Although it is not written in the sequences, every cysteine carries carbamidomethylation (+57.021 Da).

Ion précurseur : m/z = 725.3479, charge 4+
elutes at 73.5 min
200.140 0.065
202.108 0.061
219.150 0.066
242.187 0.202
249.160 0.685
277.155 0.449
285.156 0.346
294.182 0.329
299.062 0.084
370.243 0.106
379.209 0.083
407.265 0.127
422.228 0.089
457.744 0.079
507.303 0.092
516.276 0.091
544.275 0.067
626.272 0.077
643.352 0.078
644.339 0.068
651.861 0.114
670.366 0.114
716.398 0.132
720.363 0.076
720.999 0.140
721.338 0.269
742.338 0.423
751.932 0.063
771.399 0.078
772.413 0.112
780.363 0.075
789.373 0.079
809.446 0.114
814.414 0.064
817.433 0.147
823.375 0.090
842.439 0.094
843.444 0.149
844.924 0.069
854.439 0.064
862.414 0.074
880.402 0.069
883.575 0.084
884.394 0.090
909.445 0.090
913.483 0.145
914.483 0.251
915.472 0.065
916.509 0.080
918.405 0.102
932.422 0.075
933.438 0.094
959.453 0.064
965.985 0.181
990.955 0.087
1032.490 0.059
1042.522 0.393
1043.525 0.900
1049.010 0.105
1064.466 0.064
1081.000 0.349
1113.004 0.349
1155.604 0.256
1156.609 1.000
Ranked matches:
  IYIGNLPM[Oxidation]DVTEKDM[Oxidation]DDVFYKFGR | 0.90
Modified residues: oxidation on M8 and oxidation on M15 | Formula: C130H196N30O41S2 | Error: +0.3 ppm | Matched intensity: 33% | Protein: RRM domain-containing protein (Esi_0000_0324, D8LB97) | Protein positions: 4-27 | Taxon: Ectocarpus siliculosus | Order not fixed by the main ion series: I1-Y2, I3-L6, V10-D16, F22-R24
Assignments:
200.140 0.065 "?"
202.108 0.061 "?"
219.150 0.066 "?"
242.187 0.202 "?"
249.160 0.685 "a2"
277.155 0.449 "b2"
285.156 0.346 "int. IGN"
294.182 0.329 "?"
299.062 0.084 "?"
370.243 0.106 "?"
379.209 0.083 "y3"
407.265 0.127 "?"
422.228 0.089 "?"
457.744 0.079 "?"
507.303 0.092 "y4"
516.276 0.091 "y8++"
544.275 0.067 "b5-NH3"
626.272 0.077 "?"
643.352 0.078 "?"
644.339 0.068 "?"
651.861 0.114 "?"
670.366 0.114 "y5"
716.398 0.132 "?"
720.363 0.076 "?"
720.999 0.140 "?"
721.338 0.269 "?"
742.338 0.423 "y18+++"
751.932 0.063 "?"
771.399 0.078 "?"
772.413 0.112 "?"
780.363 0.075 "?"
789.373 0.079 "?"
809.446 0.114 "?"
814.414 0.064 "?"
817.433 0.147 "y6"
823.375 0.090 "?"
842.439 0.094 "?"
843.444 0.149 "?"
844.924 0.069 "?"
854.439 0.064 "?"
862.414 0.074 "?"
880.402 0.069 "?"
883.575 0.084 "?"
884.394 0.090 "?"
909.445 0.090 "?"
913.483 0.145 "?"
914.483 0.251 "?"
915.472 0.065 "?"
916.509 0.080 "y7"
918.405 0.102 "?"
932.422 0.075 "?"
933.438 0.094 "y15++"
959.453 0.064 "?"
965.985 0.181 "?"
990.955 0.087 "y16++"
1032.490 0.059 "?"
1042.522 0.393 "?"
1043.525 0.900 "?"
1049.010 0.105 "?"
1064.466 0.064 "y17++"
1081.000 0.349 "y18-CH4SO++"
1113.004 0.349 "y18++"
1155.604 0.256 "?"
1156.609 1.000 "?"

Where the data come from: The sample was sourced from Ectocarpus siliculosus. The sample: strain: Ec32; material: histones from isolated nuclei; extract: acid-extracted histones, SDS-PAGE gel band, protease digest. The proteins had been digested by trypsin. These are HCD spectra acquired on Q Exactive HF-X.